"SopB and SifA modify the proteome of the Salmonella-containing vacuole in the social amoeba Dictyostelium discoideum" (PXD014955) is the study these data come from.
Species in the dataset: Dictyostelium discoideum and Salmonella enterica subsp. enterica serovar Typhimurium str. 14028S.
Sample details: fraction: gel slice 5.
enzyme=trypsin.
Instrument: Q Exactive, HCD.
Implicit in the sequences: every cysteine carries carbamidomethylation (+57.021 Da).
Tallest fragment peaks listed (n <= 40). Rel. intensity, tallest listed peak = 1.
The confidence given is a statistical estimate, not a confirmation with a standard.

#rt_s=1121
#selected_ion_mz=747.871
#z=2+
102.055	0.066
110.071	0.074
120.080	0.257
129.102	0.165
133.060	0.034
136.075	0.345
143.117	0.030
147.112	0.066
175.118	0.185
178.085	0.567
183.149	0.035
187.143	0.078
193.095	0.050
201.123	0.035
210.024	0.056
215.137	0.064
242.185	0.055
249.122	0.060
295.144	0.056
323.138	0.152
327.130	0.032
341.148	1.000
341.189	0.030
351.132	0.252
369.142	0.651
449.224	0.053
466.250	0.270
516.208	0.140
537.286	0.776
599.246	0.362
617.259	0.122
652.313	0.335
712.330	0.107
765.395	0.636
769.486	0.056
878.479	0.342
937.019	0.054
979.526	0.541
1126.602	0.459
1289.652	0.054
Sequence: (+42.01)-YYFTIIDAPGHR
Confidence in the match: 0.90
PTMs: acetylation on the N-terminus; Formula: C71H99N17O19; Calculated monoisotopic mass: 1493.7303 Da; Intensity explained: 89%; Bonds covered: 9 of 11; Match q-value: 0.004; Neutral mass: 1493.727 Da
Identified fragments: 175.118 (y1+), 466.250 (y4+), 537.286 (y5+), 652.313 (y6+), 765.395 (y7+), 878.479 (y8+), 979.526 (y9+), 1126.602 (y10+), 1289.652 (y11+), 369.142 (b2+), 516.208 (b3+), 617.259 (b4+), 449.224 (y4-NH3+), 351.132 (b2-H2O+), 599.246 (b4-H2O+), 712.330 (b5-H2O+), 178.085 (a1+), 341.148 (a2+), 187.143 (int. TI-CO), 215.137 (int. TI), 249.122 (int. FT), 110.071 (H immonium), 120.080 (F immonium), 136.075 (Y immonium)